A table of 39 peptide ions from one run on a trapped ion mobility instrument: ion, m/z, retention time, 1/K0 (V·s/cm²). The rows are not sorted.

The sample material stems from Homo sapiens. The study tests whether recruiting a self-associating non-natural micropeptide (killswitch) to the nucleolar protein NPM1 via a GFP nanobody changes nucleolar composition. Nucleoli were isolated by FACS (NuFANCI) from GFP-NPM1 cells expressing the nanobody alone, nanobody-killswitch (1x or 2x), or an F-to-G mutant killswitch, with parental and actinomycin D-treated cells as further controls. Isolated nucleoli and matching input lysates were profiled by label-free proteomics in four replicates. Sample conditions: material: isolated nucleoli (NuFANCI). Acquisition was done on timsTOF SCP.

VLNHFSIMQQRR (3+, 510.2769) RT 24.8 min; 1/K0 = 0.801
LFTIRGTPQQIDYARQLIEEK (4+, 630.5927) RT 44.0 min; 1/K0 = 0.899
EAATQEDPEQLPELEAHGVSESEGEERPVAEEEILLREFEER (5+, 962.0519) RT 48.7 min; 1/K0 = 1.142
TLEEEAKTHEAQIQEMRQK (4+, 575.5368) RT 24.7 min; 1/K0 = 0.814
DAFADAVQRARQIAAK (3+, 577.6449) RT 39.7 min; 1/K0 = 0.844
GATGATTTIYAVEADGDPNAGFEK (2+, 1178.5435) RT 36.7 min; 1/K0 = 1.288
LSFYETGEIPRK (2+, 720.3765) RT 29.9 min; 1/K0 = 1.008
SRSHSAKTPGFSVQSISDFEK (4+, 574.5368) RT 31.6 min; 1/K0 = 0.845
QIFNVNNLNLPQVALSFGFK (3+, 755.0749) RT 62.7 min; 1/K0 = 1.014
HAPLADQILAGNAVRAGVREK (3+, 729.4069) RT 30.5 min; 1/K0 = 0.988
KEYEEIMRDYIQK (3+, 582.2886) RT 30.5 min; 1/K0 = 0.833
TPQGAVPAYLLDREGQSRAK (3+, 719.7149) RT 29.3 min; 1/K0 = 0.982
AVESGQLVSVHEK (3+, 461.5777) RT 18.9 min; 1/K0 = 0.777
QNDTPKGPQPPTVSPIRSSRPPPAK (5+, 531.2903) RT 20.7 min; 1/K0 = 0.871
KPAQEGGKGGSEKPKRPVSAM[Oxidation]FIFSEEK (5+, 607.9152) RT 22.9 min; 1/K0 = 0.906
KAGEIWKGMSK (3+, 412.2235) RT 18.1 min; 1/K0 = 0.751
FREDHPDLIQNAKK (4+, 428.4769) RT 17.0 min; 1/K0 = 0.735
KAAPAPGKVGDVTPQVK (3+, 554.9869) RT 17.8 min; 1/K0 = 0.878
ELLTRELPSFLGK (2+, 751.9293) RT 44.2 min; 1/K0 = 1.046
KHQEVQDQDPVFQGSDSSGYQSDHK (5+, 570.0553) RT 17.7 min; 1/K0 = 0.874
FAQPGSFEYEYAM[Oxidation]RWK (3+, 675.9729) RT 37.5 min; 1/K0 = 0.909
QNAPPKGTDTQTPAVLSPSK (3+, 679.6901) RT 21.3 min; 1/K0 = 0.838
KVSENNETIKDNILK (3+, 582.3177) RT 21.4 min; 1/K0 = 0.881
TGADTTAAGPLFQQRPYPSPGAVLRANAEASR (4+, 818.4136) RT 39.7 min; 1/K0 = 1.028
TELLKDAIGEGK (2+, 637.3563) RT 27.5 min; 1/K0 = 0.958
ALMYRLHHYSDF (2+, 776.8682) RT 29.5 min; 1/K0 = 1.061
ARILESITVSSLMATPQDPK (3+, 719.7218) RT 44.4 min; 1/K0 = 1.000
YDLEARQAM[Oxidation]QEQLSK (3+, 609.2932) RT 28.0 min; 1/K0 = 0.806
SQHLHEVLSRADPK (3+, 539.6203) RT 15.5 min; 1/K0 = 0.799
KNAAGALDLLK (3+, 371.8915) RT 30.9 min; 1/K0 = 0.704
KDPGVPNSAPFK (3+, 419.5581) RT 21.3 min; 1/K0 = 0.732
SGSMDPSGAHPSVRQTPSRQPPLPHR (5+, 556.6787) RT 18.2 min; 1/K0 = 0.849
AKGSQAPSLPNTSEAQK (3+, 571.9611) RT 16.8 min; 1/K0 = 0.760
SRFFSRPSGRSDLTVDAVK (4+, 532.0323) RT 25.7 min; 1/K0 = 0.871
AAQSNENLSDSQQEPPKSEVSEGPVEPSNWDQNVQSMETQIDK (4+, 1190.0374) RT 40.8 min; 1/K0 = 1.012
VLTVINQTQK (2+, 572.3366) RT 23.4 min; 1/K0 = 0.893
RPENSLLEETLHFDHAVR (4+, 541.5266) RT 38.3 min; 1/K0 = 0.815
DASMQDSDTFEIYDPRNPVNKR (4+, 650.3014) RT 33.7 min; 1/K0 = 0.856
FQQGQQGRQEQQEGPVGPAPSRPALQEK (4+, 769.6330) RT 20.1 min; 1/K0 = 0.936